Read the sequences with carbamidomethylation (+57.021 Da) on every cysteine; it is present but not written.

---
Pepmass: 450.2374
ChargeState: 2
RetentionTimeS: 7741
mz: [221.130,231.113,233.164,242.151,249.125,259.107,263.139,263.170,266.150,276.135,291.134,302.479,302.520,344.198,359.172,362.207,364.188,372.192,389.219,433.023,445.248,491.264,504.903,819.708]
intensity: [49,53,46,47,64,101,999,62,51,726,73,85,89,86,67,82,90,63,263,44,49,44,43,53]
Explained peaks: 263.139 y2 +PF, 364.188 y3 +T, 276.135 b2 +FQ, 389.219 b3 +L, 259.107 b2-NH3, 372.192 b3-NH3, 221.130 FT-CO internal, 231.113 FT-H2O internal, 242.151 QL internal, 249.125 FT internal, 344.198 LFT-H2O internal, 362.207 LFT internal
Ranking: {"FQLFTPF": "95%"}
Elemental formula: C47H62N8O10 | Theoretical neutral mass: 898.4589 Da | Precursor mass error: +1.5 ppm | Cleavages seen: 4 of 6 | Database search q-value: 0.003 | Cleavage: one end was not made by the enzyme | Stretches of unproven order: F1-Q2, P6-F7

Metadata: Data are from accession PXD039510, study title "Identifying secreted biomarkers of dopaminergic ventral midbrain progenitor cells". Sample organism: Homo sapiens. Experimental condition: method: label-free LC-MS/MS, Q Exactive HF-X. enzyme=trypsin. These are HCD spectra.